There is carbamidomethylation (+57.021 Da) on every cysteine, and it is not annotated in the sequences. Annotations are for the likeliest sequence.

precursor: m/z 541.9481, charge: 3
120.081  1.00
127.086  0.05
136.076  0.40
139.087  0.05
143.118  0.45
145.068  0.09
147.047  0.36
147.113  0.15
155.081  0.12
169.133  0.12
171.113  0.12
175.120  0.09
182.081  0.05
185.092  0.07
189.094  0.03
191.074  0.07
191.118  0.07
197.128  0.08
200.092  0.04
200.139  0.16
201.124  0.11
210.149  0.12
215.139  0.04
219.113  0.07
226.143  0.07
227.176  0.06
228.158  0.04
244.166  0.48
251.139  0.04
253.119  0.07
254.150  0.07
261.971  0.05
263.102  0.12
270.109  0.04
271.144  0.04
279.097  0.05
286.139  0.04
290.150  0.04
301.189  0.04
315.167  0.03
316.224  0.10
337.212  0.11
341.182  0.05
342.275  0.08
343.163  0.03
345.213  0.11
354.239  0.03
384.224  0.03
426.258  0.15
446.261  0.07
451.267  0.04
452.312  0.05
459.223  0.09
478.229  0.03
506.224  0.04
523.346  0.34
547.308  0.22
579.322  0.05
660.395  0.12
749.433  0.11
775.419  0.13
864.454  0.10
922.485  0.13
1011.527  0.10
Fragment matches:
* 147.113 = y1+ +K
* 244.166 = y2+ +P
* 345.213 = y3+ +T
* 446.261 = y4+ +T
* 547.308 = y5+ +T
* 660.395 = y6+ +L
* 775.419 = y7+ +D
* 922.485 = y8+ +F
* 171.113 = b2+ +GL
* 506.224 = b5+ +YDG
* 143.118 = a2+
* 478.229 = a5+
* 127.086 = internal GP-CO
* 155.081 = internal GP
* 169.133 = internal PV-CO
* 197.128 = internal PV
* 215.139 = internal LT
* 254.150 = internal GPV
* 263.102 = internal FD
* 270.109 = internal DGP
* 279.097 = internal YD
* 459.223 = internal PVFD
* 120.081 = immonium F
* 136.076 = immonium Y
Leading candidate: GLYDGPVFDLTTTPK - confident
PTMs: none; Calculated monoisotopic mass: 1622.8192 Da; Error: +2.0 ppm; Intensity explained: 57%; Backbone bonds with an ion: 10 of 14; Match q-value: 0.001; From protein: Dihydropyrimidinase like 3 (DPYSL3, A0A8I3PFJ6); Protein positions: 622-636; Neutral mass: 1622.822 Da

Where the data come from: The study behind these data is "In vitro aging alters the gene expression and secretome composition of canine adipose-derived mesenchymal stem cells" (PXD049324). The sample derives from Canis lupus familiaris. Sample conditions: strain: adipose-derived mesenchymal stem cells; material: secretome (conditioned culture medium); health: healthy donor; medium: serum-free DMEM low glucose, 48 h; extract: TCA/deoxycholate protein precipitation, trypsin digest. Cleavage enzyme: trypsin. Acquisition instrument: Q Exactive Plus.